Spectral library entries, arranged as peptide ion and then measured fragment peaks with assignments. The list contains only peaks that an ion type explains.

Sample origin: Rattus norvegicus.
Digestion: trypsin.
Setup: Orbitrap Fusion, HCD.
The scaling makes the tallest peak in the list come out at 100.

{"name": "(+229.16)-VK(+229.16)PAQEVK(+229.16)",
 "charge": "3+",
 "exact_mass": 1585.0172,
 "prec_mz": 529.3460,
 "mz": [230.170, 301.244, 329.238, 343.752, 376.276, 427.797, 475.344, 491.826, 556.348, 604.387, 605.882, 629.401, 686.498, 715.413, 732.446, 803.482, 900.535],
 "h": [100, 14, 16, 22, 33, 12, 18, 14, 31, 12, 9, 23, 8, 6, 7, 7, 38],
 "annotation": ["whole tag", "a1", "b1", "b2++", "y1", "b4++", "y2", "b5++", "b6++", "y3", "b7++", "y7++", "b2", "y4-NH3", "y4", "y5", "y6"]}
Conf.: 99%

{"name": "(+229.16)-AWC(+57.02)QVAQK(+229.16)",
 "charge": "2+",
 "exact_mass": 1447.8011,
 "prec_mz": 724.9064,
 "mz": [159.091, 230.170, 273.212, 301.207, 347.117, 376.276, 459.292, 475.175, 487.287, 504.334, 575.372, 619.323, 647.318, 674.439, 747.380, 775.376, 785.472, 802.499, 846.450, 874.444, 945.485, 962.527, 1148.609],
 "h": [7, 100, 23, 33, 4, 26, 9, 4, 12, 14, 24, 9, 17, 10, 12, 27, 4, 4, 7, 14, 7, 9, 7],
 "annotation": ["imm. W", "whole tag", "a1", "b1", "WC(+57.02) internal", "y1", "a2", "WC(+57.02)Q internal", "b2", "y2", "y3", "a3", "b3", "y4", "a4", "b4", "y5-NH3", "y5", "a5", "b5", "b6", "y6", "y7"]}
Conf.: 99%